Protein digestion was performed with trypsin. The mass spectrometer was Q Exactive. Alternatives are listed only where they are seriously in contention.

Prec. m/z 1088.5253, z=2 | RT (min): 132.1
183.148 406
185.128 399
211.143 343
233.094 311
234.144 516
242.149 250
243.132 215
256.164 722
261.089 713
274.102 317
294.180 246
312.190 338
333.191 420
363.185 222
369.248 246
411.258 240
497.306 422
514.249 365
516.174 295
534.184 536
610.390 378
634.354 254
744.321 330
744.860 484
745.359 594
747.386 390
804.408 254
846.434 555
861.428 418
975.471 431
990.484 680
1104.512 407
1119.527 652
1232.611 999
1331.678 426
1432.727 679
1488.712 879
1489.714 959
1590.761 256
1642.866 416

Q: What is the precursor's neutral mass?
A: 2175.036 Da, i.e. (m/z − 1.00728) × 2.

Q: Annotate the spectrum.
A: 183.148 [PI-CO internal]; 211.143 [PI internal]; 233.094 [a2]; 243.132 [IE internal]; 261.089 [b2]; 274.102 [TGD internal]; 294.180 [PIT-H2O internal]; 312.190 [PIT internal]; 333.191 [y2]; 411.258 [PITV internal]; 514.249 [PDSTI internal]; 516.174 [b5-H2O]; 534.184 [b5]; 634.354 [y5]; 744.321 [b7]; 846.434 [y7]; 990.484 [y9]; 1119.527 [y10]; 1232.611 [y11]; 1331.678 [y12]; 1432.727 [y13]; 1642.866 [y15]

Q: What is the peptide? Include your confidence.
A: METGDPITVIEGSPDSTIWK, probability 0.99

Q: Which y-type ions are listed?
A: y2, y5, y7, y9, y10, y11, y12, y13 and y15.